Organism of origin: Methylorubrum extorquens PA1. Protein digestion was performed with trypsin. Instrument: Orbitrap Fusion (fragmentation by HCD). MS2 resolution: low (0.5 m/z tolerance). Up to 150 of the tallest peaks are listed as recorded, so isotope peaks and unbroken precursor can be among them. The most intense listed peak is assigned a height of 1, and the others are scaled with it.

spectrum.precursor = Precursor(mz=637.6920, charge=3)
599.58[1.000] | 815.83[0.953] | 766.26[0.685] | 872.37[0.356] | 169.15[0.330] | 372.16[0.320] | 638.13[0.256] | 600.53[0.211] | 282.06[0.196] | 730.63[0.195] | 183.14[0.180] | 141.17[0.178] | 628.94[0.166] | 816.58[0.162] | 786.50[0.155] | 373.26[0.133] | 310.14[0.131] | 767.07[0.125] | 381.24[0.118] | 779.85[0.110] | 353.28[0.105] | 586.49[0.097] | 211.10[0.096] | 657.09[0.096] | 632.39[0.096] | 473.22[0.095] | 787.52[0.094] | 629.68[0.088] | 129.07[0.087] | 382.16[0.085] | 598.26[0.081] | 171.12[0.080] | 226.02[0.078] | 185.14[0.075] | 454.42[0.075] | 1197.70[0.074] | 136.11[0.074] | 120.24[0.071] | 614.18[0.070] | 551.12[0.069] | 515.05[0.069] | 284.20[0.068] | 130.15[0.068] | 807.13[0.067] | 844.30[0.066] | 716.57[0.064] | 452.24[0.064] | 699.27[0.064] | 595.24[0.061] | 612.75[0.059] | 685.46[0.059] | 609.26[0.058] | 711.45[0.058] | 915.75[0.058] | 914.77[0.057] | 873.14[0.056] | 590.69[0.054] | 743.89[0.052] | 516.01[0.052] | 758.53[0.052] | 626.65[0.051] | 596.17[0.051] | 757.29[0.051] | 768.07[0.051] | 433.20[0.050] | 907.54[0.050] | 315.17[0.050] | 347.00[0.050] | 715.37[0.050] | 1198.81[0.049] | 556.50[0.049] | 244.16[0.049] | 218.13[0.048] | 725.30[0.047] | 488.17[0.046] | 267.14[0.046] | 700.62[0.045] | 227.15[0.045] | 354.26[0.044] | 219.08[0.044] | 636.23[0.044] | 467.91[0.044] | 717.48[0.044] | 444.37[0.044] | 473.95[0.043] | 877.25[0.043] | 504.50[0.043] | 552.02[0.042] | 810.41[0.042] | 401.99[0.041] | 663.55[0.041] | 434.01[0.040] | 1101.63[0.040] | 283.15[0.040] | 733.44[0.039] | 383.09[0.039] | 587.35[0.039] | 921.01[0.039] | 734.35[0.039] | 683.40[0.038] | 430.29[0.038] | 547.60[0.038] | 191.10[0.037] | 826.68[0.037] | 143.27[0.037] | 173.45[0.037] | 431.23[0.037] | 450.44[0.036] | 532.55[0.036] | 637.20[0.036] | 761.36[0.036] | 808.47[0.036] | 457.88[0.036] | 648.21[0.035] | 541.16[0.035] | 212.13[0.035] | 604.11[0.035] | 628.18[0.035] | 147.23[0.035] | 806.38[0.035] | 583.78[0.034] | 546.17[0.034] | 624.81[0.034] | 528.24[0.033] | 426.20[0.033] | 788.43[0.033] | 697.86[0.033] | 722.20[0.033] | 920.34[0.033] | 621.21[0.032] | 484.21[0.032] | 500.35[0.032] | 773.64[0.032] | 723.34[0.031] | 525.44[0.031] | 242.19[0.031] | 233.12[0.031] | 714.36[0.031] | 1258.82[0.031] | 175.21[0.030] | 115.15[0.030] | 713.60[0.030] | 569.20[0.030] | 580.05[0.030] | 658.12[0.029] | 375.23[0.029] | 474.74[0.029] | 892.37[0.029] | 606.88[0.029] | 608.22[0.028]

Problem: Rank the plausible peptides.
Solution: APIVAFDPADKSILTPGAK (confidence 99%)

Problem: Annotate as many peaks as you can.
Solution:
- 599.58: y12^2
- 815.83: y16^2
- 766.26: y15^2
- 872.37: y17^2
- 169.15: b2
- 372.16: y4
- 282.06: b3
- 730.63: y14^2
- 141.17: a2
- 786.50: y8
- 381.24: b4
- 353.28: a4
- 586.49: y6
- 657.09: y13^2
- 473.22: y5
- 787.52: y8 M+1
- 129.07: y1-18
- 598.26: b12-18^2 or b12-17^2
- 1197.70: y12
- 452.24: b5
- 1198.81: y12 M+1
- 218.13: y2
- 587.35: y6 M+1
- 147.23: y1
- 714.36: b7

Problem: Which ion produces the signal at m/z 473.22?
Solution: Ion y5 is the peak at m/z 473.22: the last 5 residues (TPGAK), charge 1+.

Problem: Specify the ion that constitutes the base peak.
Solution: Identity of m/z 599.58: y12^2 - the last 12 residues (PADKSILTPGAK), charge 2+.

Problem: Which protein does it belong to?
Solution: Metal ABC transporter permease (BK022_21335, A0A1S1P1U2), residues 186 to 204; it is shared, with other genes numbering 1.

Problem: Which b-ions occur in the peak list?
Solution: b2, b3, b4, b5 and b7.